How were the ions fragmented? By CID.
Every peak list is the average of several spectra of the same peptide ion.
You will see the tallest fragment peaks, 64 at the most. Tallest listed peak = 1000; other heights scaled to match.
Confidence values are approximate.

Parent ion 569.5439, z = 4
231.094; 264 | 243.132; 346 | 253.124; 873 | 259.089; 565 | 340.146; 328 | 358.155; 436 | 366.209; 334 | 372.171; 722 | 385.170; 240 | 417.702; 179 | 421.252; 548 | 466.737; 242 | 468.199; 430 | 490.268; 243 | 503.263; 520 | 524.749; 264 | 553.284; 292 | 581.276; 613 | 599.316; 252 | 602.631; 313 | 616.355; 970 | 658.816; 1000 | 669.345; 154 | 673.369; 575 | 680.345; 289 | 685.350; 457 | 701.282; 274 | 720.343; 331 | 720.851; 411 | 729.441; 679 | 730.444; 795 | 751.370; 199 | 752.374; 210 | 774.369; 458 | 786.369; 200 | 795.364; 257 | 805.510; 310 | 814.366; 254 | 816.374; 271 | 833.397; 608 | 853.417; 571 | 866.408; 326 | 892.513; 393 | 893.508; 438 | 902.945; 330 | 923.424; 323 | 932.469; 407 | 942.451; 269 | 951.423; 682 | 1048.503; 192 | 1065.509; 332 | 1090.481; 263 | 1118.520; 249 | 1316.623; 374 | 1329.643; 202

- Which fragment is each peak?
  253.124 y(2) +PH, 366.209 y(3) +I, 503.263 y(4) +H, 616.355 y(5) +I, 673.369 y(6) +G, 833.397 y(7) +C(+57.02), 932.469 y(8) +V, 466.737 y(8) 2+, 1118.520 y(10) +AD, 1316.623 y(12) +PT, 658.816 y(12) 2+, 751.370 y(14) 2+ +GK, 853.417 y(16) 2+ +GF, 902.945 y(17) 2+ +V, 243.132 b(2) +IE, 372.171 b(3) +E, 340.146 internal EEV-H2O, 358.155 internal EEV, 385.170 internal PTAD, 421.252 internal GIHI, 468.199 internal C(+57.02)GIH

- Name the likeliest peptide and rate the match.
  IEEVVGFGKPTADVC(+57.02)GIHIPH, probability 99%